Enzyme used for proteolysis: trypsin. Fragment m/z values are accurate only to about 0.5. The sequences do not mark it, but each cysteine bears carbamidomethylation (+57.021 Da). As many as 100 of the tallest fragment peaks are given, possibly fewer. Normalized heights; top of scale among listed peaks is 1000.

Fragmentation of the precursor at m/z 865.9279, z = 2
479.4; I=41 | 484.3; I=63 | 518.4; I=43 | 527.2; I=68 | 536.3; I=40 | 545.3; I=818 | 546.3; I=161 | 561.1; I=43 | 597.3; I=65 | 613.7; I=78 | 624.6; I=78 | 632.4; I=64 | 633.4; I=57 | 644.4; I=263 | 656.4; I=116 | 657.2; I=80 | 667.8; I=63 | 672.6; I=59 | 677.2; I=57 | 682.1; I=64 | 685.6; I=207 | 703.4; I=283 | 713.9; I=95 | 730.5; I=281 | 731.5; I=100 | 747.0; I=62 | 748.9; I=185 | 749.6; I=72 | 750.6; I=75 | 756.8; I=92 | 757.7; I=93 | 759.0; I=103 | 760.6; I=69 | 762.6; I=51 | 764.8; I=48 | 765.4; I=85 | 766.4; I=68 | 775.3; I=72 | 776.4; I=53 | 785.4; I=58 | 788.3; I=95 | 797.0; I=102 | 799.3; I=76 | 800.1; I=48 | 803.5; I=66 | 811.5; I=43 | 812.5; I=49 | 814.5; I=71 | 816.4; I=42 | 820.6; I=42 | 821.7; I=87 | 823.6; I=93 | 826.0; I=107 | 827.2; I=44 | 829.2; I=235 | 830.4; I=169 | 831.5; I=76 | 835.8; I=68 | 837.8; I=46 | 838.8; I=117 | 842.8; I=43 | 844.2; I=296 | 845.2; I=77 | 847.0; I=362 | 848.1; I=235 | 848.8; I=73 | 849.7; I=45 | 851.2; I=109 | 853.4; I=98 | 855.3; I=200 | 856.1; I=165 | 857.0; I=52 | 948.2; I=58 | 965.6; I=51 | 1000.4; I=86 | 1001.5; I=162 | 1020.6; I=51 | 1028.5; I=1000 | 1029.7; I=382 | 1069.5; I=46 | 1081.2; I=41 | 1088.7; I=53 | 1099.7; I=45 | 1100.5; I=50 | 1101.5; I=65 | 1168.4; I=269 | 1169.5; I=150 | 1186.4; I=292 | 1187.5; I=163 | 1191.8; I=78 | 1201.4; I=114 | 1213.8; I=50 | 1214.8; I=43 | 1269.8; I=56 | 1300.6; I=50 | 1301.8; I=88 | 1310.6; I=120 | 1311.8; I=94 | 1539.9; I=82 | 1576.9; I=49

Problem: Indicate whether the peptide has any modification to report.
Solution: No, there is none to report.

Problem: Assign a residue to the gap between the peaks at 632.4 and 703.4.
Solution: Spacing 71.0 -> alanine (A), residue mass 71.0.

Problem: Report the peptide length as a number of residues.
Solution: Peptide length = 16 residues.

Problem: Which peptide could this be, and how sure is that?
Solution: TSELSNAPATDVPSWR
Certainty: 99%

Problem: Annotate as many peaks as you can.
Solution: [(518.4, "b5"), (545.3, "y4"), (546.3, "y4+i"), (632.4, "b6"), (644.4, "y5"), (703.4, "b7"), (853.4, "b9-18"), (1028.5, "y9"), (1029.7, "y9+i"), (1069.5, "b11-18"), (1300.6, "y12")]

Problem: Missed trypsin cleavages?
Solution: Zero.

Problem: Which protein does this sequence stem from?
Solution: Uncharacterized protein (M408DRAFT_326061, A0A0C3BPB7), residues 77 to 92.

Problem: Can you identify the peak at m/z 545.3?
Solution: Peak m/z 545.3 -> y4: the last 4 residues (PSWR), charge 1+.